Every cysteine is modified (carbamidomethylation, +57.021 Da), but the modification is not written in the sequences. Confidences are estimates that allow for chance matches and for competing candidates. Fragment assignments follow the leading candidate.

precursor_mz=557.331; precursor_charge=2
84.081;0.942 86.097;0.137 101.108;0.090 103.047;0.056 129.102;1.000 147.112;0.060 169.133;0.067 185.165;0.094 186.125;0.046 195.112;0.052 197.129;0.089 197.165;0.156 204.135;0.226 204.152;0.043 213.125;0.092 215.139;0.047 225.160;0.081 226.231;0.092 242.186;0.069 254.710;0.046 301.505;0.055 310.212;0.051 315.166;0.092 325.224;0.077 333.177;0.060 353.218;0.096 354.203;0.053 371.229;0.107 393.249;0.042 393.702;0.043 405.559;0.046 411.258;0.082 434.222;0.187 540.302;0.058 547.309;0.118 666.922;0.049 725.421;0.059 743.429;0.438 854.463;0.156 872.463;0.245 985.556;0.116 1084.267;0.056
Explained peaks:
y1 +K	147.11
y2 +G	204.14
y3 +E	333.18
y4 +T	434.22
y5 +L	547.31
y7 +PV	743.43
y8 +E	872.46
y9 +I	985.56
b2 +KI	242.19
b3 +E	371.23
y1-H2O	129.10
y2-H2O	186.13
y3-H2O	315.17
y7-H2O	725.42
y8-H2O	854.46
b2-NH3	225.16
b3-H2O	353.22
b3-NH3	354.20
a1	101.11
internal-PV-CO	169.13
internal-PV	197.13
internal-LT	215.14
internal-PVL	310.21
internal-PVLT	411.26
internal-PVLTE	540.30
imm(K-NH3)	84.08
imm(L/I)	86.10
ID: KIEPVLTEGK (confident, 99%)
Formula: C50H88N12O16 | Theoretical neutral mass: 1112.6441 Da | Explained intensity: 83% | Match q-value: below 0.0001

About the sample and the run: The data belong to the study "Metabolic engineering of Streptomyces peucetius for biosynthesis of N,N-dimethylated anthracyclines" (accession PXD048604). The sample comes from Streptomyces peucetius subsp. caesius. Enzyme: trypsin. Mass spectrometer Q Exactive HF, fragmentation HCD.